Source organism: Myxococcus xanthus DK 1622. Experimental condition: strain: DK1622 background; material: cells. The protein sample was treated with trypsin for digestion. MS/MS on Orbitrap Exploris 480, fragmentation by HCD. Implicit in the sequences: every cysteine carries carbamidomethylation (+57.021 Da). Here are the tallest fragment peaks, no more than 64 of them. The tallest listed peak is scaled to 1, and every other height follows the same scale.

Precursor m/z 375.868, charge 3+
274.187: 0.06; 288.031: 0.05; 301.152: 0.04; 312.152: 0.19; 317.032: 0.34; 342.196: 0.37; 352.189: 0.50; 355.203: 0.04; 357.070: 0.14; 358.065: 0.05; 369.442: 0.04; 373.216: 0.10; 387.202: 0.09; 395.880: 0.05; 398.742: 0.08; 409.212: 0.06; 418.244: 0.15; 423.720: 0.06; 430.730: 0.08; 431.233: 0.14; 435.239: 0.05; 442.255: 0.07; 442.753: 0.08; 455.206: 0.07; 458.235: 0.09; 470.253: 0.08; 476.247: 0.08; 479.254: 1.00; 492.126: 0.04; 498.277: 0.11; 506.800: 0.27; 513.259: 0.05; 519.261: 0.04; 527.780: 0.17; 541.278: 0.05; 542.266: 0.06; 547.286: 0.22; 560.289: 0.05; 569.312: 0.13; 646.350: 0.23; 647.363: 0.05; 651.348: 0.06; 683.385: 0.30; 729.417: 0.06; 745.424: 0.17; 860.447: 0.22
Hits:
- APPDVVEKDR | high, 99%
Mods: none; Elemental formula: C48H80N14O17; Monoisotopic mass: 1124.5826 Da; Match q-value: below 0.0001; Protein: Valine--tRNA ligase (valS, Q1D3Z2); Location: 902-911; Residues whose order the peaks leave open: K8-D9
Fragment annotation: y9^3 at 352.189, y6^2 at 373.216, int(PPDV) at 409.212, y3 at 418.244, y7^2 at 430.730, y8-H2O^2 at 470.253, b9^2 at 476.247, y8^2 at 479.254, y9-NH3^2 at 519.261, y9^2 at 527.780, y4 at 547.286, y5 at 646.350, y6 at 745.424, y7 at 860.447